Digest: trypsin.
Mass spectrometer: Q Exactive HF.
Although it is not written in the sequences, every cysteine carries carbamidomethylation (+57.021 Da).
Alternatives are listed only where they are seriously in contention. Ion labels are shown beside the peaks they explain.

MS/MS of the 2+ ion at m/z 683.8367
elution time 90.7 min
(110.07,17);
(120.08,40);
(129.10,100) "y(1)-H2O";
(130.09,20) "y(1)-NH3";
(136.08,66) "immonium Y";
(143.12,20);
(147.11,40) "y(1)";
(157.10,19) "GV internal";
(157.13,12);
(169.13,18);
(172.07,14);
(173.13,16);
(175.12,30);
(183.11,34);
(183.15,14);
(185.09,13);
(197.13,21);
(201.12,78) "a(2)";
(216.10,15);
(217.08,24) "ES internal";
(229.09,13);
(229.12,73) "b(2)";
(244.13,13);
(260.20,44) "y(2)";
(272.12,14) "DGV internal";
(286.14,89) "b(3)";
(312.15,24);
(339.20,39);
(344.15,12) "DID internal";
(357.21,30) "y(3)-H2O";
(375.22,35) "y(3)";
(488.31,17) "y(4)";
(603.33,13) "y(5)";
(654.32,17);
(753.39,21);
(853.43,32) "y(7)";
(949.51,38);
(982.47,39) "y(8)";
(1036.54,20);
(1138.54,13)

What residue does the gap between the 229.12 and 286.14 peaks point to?
That is a gap of 57.02, so it matches glycine (G) (residue mass 57.02).

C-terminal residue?
Lysine (K)

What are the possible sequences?
#1 LDGVESYDIDLK | 0.90

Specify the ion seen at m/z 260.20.
The peak at m/z 260.20 belongs to y(2), i.e. the last 2 residues (LK), charge 1+.